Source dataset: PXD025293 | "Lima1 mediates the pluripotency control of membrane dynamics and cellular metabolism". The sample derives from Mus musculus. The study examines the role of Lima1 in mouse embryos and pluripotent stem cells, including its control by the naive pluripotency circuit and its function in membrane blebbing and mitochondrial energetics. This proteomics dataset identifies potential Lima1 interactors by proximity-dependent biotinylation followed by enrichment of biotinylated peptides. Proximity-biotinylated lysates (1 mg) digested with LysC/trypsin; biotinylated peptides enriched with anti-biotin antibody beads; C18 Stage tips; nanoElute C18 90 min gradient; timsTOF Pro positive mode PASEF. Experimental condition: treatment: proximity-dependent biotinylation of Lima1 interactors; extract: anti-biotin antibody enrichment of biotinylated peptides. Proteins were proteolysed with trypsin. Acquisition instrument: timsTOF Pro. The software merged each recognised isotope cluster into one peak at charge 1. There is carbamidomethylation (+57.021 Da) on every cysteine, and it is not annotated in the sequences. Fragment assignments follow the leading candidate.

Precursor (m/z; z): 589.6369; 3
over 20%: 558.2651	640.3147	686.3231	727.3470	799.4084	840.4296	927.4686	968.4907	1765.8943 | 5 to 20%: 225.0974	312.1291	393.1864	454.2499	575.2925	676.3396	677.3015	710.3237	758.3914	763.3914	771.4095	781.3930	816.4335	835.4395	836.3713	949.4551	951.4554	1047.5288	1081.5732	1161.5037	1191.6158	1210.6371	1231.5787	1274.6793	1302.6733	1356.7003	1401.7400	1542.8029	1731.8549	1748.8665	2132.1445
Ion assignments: 225.0974 -> b2; 312.1291 -> b3; 393.1864 -> b4-H2O; 454.2499 -> y4; 558.2651 -> b5; 640.3147 -> y6; 686.3231 -> b6; 710.3237 -> y7-NH3; 727.3470 -> y7; 763.3914 -> y14-NH3^2+; 771.4095 -> a7; 781.3930 -> b7-H2O; 799.4084 -> b7; 840.4296 -> y8; 927.4686 -> b8; 951.4554 -> y9-NH3; 968.4907 -> y9; 1081.5732 -> y10; 1191.6158 -> y11-H2O; 1356.7003 -> y12; 1542.8029 -> y14
Shortlist:
1) SHSVFQLQISGEHAAR	confident, 99%
Modified residues: none | Elemental formula: C76H119N25O24 | Monoisotopic mass: 1765.8860 Da | Precursor error: +1.6 ppm | Explained intensity: 74% | Order not shown by the fragments: S1-H2, G11-E12, H13-R16